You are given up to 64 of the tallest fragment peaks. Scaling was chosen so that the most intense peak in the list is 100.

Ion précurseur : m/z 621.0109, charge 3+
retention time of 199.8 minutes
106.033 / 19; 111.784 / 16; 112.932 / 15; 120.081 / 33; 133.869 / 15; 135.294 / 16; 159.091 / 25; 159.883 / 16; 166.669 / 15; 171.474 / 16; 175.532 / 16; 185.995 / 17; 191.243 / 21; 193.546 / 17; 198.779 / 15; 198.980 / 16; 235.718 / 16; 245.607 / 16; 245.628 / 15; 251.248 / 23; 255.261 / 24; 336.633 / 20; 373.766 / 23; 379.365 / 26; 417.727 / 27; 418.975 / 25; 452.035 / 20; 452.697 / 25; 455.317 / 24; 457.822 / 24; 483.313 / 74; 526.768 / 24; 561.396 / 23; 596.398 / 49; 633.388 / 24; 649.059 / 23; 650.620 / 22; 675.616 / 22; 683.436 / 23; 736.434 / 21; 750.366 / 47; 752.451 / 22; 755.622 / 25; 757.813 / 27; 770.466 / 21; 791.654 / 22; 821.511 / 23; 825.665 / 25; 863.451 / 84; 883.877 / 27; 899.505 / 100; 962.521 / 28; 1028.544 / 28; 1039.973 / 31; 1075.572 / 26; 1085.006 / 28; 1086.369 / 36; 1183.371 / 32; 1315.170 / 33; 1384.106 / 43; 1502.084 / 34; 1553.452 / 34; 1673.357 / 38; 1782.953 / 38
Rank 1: (tmt)-GPVLSSEVLQWFNR
Reliability: 99%
Modifications: a TMT 6/10/11-plex tag on the N-terminus
Elemental formula: C83[13C]4H134N21[15N]O23
Bond coverage: 7 of 13
Protein: Alpha/beta hydrolase fold-3 domain-containing protein (MGAL_10B028443, A0A8B6FEK5)
Observed mass: 1860.011 Da
Peak assignments: immonium F = 120.081; immonium W = 159.091; a3+ = 455.317; b3+ = 483.313; b4+ = 596.398; b5+ = 683.436; y5+ = 750.366; b6-H2O+ = 752.451; b6+ = 770.466; y6+ = 863.451; b7+ = 899.505; y7+ = 962.521

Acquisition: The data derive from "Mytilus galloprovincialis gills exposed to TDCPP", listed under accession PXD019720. Source organism: Mytilus galloprovincialis. The sample: run type: fraction series; material: gills; mixed conditions: control, solvent control (acetone) and TDCPP 10 µg/L at 7 and 28 days; extract: high pH reversed-phase peptide fraction; fraction: fraction 8. Proteins were cut into peptides with trypsin. Instrument for these spectra: LTQ Orbitrap Elite.